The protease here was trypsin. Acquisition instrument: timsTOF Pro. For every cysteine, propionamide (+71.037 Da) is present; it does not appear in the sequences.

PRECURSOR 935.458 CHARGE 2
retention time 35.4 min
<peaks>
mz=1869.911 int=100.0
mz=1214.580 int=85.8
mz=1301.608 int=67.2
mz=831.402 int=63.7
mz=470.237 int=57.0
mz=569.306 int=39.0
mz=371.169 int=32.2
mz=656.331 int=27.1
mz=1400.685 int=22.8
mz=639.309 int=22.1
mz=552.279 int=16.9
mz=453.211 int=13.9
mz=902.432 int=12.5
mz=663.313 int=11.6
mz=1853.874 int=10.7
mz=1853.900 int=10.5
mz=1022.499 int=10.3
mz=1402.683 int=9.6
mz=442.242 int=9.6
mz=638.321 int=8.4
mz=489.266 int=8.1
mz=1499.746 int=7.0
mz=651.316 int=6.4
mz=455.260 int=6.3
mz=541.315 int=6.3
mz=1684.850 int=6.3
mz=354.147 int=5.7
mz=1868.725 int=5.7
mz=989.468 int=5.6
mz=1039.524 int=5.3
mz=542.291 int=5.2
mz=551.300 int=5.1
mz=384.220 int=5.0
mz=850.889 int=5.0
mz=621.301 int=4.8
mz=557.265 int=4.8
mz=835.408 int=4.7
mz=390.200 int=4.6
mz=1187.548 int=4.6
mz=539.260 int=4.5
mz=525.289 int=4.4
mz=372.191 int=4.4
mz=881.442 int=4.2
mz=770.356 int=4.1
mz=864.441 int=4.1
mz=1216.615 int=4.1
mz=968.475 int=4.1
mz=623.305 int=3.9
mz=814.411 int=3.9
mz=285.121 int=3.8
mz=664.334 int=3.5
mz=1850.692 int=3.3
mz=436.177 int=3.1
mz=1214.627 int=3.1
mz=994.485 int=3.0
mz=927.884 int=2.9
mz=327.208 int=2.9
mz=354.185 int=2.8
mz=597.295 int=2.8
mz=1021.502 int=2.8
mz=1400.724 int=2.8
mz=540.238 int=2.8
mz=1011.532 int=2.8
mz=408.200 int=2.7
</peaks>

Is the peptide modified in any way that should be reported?
No, there is none to report.

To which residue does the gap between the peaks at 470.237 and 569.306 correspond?
With a residue mass of 99.068, valine (V) matches the gap of 99.069.

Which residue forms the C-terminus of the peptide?
Lysine, written K.

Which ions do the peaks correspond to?
390.200: y3, 489.266: y4, 663.313: y5, 831.402: y7, 902.432: y8, 989.468: y9, 1214.580: y11, 1301.608: y12, 651.316: y12^2+, 1400.685: y13, 1499.746: y14, 814.411: y15^2+, 1684.850: y16, 371.169: b4, 470.237: b5, 569.306: b6, 656.331: b7, 881.442: b9, 968.475: b10, 1039.524: b11, 372.191: y3-H2O, 354.147: b4-NH3, 453.211: b5-NH3, 551.300: b6-H2O, 552.279: b6-NH3, 638.321: b7-H2O, 639.309: b7-NH3, 1021.502: b11-H2O, 1022.499: b11-NH3, 442.242: a5, 1869.911: parent

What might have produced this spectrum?
* NAGQVVSPQSAPACVENK (almost certain, 99%)

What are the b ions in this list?
b4, b5, b6, b7, b9, b10 and b11.

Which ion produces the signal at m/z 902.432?
The ion observed at m/z 902.432 is y8. It represents the last 8 residues (APACVENK), charge 1+.

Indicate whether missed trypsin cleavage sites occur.
Missed cleavages: none.

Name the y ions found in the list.
y3, y4, y5, y7, y8, y9, y11, y12, y13, y14, y15 and y16.